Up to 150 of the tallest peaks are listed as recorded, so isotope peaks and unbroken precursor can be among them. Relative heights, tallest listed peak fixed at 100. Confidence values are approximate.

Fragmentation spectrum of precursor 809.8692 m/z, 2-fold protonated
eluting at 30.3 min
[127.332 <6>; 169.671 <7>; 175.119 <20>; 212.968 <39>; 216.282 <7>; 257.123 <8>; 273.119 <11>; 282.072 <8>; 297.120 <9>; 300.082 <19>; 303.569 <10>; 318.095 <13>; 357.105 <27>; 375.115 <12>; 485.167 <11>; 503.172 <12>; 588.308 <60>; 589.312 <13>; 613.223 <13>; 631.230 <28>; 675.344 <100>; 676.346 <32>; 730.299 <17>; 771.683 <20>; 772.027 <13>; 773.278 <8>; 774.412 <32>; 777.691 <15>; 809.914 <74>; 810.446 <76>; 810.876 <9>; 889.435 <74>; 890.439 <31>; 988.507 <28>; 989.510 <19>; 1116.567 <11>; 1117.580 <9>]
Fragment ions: y1 (175.119), y5 (588.308), y6 (675.344), y7 (774.412), y8 (889.435), y9 (988.507), y10 (1116.567), b3 (318.095), b4 (375.115), b5 (503.172), b6 (631.230), b7 (730.299), b3-H2O (300.082), b4-H2O (357.105), b5-H2O (485.167), b6-H2O (613.223), internal QQ (257.123), internal SGQ (273.119), y5 iso1 (589.312), y6 iso1 (676.346), y8 iso1 (890.439), y9 iso1 (989.510), y10 iso1 (1117.580)
Candidates:
* [+27.9949]-DSSGQQVDVSPTSQR [85%]
Modifications: formylation on the N-terminus | Molecular formula: C63H103N21O29 | Monoisotopic mass: 1617.7231 Da | Explained intensity: 66% | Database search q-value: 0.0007 | Protein: Aconitate hydratase, mitochondrial (ACO2, P20004) | Species: Bos taurus | Residues whose order the peaks leave open: D1-S3, P11-Q14

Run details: The sample was sourced from Bos taurus. The sample: strain: German Holstein; material: kidney cortex and medulla; medium: total mixed ration, 15% crude protein. Digestion protease: trypsin. MS used: Q Exactive HF.